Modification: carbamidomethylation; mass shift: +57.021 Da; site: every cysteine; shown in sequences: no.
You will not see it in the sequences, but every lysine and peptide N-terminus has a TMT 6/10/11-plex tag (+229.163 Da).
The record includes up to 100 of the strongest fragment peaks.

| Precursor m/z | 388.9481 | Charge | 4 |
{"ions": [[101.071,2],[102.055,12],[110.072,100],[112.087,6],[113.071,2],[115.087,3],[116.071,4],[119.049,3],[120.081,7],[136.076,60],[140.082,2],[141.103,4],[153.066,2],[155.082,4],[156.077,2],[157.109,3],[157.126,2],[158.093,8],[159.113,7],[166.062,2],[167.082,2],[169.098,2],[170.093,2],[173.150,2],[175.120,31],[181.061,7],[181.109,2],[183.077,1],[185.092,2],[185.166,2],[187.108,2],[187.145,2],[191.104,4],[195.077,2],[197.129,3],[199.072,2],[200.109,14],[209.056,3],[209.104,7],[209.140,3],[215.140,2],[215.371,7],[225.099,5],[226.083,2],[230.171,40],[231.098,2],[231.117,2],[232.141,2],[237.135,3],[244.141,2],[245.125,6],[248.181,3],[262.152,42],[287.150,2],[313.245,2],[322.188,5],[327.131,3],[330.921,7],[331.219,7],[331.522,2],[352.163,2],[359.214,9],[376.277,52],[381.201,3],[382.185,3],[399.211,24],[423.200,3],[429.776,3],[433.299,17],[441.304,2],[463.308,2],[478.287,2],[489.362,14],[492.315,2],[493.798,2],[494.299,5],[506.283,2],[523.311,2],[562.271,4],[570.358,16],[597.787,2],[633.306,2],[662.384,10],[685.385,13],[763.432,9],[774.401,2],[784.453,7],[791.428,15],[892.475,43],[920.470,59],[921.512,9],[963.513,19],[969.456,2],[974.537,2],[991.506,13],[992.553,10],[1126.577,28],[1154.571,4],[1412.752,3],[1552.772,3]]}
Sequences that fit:
  EFREEAYHSR (0.99)
PTMs: only the fixed ones
Elemental formula: C65[13C]4H102N19[15N]O21
Calculated monoisotopic mass: 1551.7633 Da
Intensity explained: 67%
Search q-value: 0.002
Source protein: Heterogeneous nuclear ribonucleoprotein U-like protein 2 (HNRNPUL2, Q1KMD3)
Location: 216-225
Organism: Homo sapiens
Neutral mass: 1551.763 Da
Peptide ends: one end was not made by the enzyme
Residues whose order the peaks leave open: none
Explained peaks: 102.055 immonium E, 110.072 immonium H, 112.087 immonium R-NH3, 120.081 immonium F, 136.076 immonium Y, 157.109 y_1-H2O, 158.093 y_1-NH3, 175.120 y_1, 191.104 y_3-H2O++, 200.109 y_3++, 225.099 HS internal, 230.171 tag ion, 244.141 y_2-H2O, 245.125 y_2-NH3, 262.152 y_2, 331.219 a_1, 359.214 b_1, 381.201 y_3-H2O, 382.185 y_3-NH3, 399.211 y_3, 478.287 a_2, 506.283 b_2, 562.271 y_4, 597.787 y_9++, 633.306 y_5, 662.384 b_3, 763.432 a_4, 774.401 b_4-NH3, 791.428 b_4, 892.475 a_5, 920.470 b_5, 963.513 a_6, 991.506 b_6, 1126.577 a_7, 1154.571 b_7, 1552.772 precursor

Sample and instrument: Material from Homo sapiens was analysed. Recorded for this sample: strain: iPSC line with NKX2-1 GFP and SFTPC tdTomato reporters; material: iPSC-derived alveolar epithelial type 2 cells; genotype: doxycycline-inducible KRAS G12D in AAVS1; extract: whole proteome; tmt mix: doxycycline vs vehicle. Digestion: trypsin. MS used: Q Exactive HF-X. Fragment m/z values are singly charged equivalents where a charge could be assigned, and as recorded otherwise.